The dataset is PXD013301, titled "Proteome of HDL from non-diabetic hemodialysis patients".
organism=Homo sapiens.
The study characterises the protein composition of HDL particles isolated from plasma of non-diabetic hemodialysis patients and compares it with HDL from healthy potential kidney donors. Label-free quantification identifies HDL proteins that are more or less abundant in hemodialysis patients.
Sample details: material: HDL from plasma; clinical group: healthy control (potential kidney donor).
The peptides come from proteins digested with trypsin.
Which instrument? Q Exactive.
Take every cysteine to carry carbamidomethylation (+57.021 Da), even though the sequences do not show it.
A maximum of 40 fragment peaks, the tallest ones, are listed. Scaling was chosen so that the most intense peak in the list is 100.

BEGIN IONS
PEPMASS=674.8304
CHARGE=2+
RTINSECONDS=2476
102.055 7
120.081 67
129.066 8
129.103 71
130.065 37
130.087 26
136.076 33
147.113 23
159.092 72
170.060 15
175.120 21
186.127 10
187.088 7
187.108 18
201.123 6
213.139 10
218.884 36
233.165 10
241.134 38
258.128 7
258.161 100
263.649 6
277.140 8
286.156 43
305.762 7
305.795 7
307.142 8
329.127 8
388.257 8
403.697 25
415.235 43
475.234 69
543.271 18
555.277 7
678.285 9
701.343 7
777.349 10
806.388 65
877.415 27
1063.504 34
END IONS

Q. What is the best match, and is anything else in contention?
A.
1. WVWAPSFPACK | 99%

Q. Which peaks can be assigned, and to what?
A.
y1	147.113
y2	307.142
y4	475.234
y7	806.388
y7²⁺	403.697
y9	1063.504
b2	286.156
b4	543.271
y1-H2O	129.103
y1-NH3	130.087
a2	258.161
int PAC	329.127
imm. F	120.081
imm. W	159.092

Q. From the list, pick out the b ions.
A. b2 and b4.

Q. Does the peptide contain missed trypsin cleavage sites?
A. No.